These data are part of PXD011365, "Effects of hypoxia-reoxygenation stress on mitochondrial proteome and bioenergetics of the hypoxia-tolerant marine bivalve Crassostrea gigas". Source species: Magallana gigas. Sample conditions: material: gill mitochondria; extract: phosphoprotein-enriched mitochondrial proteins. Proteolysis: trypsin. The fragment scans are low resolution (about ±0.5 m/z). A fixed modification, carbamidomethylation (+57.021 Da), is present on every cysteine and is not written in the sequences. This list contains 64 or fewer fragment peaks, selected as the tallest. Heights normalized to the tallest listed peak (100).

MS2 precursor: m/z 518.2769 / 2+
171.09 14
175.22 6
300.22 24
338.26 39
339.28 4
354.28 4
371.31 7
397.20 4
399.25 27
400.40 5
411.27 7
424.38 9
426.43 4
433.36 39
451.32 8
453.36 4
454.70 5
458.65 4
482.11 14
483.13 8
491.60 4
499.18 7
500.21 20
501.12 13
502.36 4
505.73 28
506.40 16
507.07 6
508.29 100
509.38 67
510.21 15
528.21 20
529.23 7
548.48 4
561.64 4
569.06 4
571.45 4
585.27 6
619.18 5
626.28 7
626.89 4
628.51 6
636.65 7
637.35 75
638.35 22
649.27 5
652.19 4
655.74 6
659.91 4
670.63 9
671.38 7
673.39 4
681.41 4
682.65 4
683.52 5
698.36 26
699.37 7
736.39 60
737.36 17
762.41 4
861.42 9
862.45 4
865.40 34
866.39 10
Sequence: GLEVEGLYR (confident)
Modifications: none; Error: -0.4 ppm; Bond coverage: 7 of 8; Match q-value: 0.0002
Fragment matches:
171.09 → b2
175.22 → y1
300.22 → b3
338.26 → y2
399.25 → b4
400.40 → b4 iso1
424.38 → y7-H2O^2+
433.36 → y7^2+
451.32 → y3
508.29 → y4
528.21 → b5
529.23 → b5 iso1
585.27 → b6
637.35 → y5
638.35 → y5 iso1
698.36 → b7
699.37 → b7 iso1
736.39 → y6
737.36 → y6 iso1
861.42 → b8
862.45 → b8 iso1
865.40 → y7
866.39 → y7 iso1